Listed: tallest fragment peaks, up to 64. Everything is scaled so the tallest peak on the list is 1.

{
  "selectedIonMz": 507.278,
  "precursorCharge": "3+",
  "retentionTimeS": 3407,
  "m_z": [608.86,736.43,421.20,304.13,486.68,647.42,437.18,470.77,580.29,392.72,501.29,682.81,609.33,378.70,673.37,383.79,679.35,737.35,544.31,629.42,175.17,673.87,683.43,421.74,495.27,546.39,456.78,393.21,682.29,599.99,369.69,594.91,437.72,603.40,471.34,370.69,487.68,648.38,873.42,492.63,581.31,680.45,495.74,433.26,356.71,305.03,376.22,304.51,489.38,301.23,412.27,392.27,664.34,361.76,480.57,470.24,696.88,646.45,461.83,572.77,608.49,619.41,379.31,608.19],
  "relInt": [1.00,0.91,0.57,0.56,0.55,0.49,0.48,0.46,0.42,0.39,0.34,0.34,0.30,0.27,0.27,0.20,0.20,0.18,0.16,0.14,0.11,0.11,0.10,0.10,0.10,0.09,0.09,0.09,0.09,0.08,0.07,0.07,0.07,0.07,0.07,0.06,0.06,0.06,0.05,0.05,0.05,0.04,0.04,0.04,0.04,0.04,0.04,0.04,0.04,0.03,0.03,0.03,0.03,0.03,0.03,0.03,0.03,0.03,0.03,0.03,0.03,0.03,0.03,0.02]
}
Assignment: [TMTpro]-ALGTHGVFEER
Assignment confidence: 99%
Monoisotopic mass: 1518.8115 Da
Bond coverage: 10 of 10
Species: Streptomyces formicae
Identified fragments: 175.17 (y1); 304.13 (y2); 433.26 (y3); 580.29 (y4); 679.35 (y5); 736.43 (y6); 873.42 (y7); 437.18 (y7^2+); 572.77 (y10^2+); 376.22 (b1); 489.38 (b2); 546.39 (b3); 647.42 (b4); 392.72 (b5^2+); 421.20 (b6^2+); 470.77 (b7^2+); 544.31 (b8^2+); 608.86 (b9^2+); 673.37 (b10^2+); 629.42 (b4-H2O); 383.79 (b5-H2O^2+); 599.99 (b9-H2O^2+); 619.41 (a4); 501.29 (parent-H2O^3+); 581.31 (y4 M+1); 648.38 (b4 M+1); 680.45 (y5 M+1); 737.35 (y6 M+1)

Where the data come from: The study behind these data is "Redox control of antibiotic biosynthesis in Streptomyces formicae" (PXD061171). Sampled organism(s): Streptomyces formicae. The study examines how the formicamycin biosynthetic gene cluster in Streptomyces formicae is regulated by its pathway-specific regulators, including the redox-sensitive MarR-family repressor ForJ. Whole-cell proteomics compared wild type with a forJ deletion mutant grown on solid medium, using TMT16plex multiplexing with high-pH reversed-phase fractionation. Conditions of this sample: material: whole-cell biomass; medium: SFM agar; time: 5 days growth. The proteins had been digested by trypsin. The fragmentation method was CID, and the measurements were made on Orbitrap Eclipse. Fragment m/z values are accurate only to about 0.5.